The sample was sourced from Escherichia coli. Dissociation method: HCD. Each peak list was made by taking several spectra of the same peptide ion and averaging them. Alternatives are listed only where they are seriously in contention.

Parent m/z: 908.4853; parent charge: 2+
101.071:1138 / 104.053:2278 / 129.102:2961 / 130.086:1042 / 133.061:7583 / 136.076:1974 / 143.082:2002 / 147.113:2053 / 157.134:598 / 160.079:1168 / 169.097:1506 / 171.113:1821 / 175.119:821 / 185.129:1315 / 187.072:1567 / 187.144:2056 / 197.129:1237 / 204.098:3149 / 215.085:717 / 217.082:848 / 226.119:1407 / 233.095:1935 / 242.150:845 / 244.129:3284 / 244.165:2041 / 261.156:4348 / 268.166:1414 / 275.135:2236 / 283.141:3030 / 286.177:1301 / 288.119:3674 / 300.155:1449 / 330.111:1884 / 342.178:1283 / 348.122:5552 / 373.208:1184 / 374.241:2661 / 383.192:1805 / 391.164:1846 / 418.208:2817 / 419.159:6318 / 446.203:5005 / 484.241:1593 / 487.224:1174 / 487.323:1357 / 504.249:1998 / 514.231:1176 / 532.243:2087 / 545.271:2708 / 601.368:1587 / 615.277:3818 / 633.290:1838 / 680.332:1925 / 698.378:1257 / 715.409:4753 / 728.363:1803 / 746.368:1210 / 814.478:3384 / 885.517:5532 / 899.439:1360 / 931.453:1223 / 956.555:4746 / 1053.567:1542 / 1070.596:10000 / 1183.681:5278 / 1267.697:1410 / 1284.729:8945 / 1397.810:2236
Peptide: MTDALTLNAAVNNLLNK [confident]
Modifications: none | Molecular formula: C77H134N22O26S | Monoisotopic mass: 1814.9560 Da | Matched intensity: 71%
Labelled peaks: imm M = 104.05, y1-H2O+ = 129.10, y1-NH3+ = 130.09, int(AA) = 143.08, y1+ = 147.11, int(AL-CO) = 157.13, int(AV) = 171.11, int(AL) = 185.13, int(DA) = 187.07, b2-H2O+ = 215.09, int(TD) = 217.08, b2+ = 233.10, int(AAV) = 242.15, y2-NH3+ = 244.13, y2+ = 261.16, int(ALT-H2O) = 268.17, int(ALT) = 286.18, int(TDA) = 288.12, int(DAL) = 300.16, b3-H2O+ = 330.11, int(NNL) = 342.18, b3+ = 348.12, y3+ = 374.24, a4+ = 391.16, b4+ = 419.16, y4+ = 487.32, a5+ = 504.25, b5-H2O+ = 514.23, b5+ = 532.24, y5+ = 601.37, b6-H2O+ = 615.28, b6+ = 633.29, y6-NH3+ = 698.38, y6+ = 715.41, b7-H2O+ = 728.36, b7+ = 746.37, y7+ = 814.48, y8+ = 885.52, b9+ = 931.45, y9+ = 956.56, y10-NH3+ = 1053.57, y10+ = 1070.60, y11+ = 1183.68, y12-NH3+ = 1267.70, y12+ = 1284.73, y13+ = 1397.81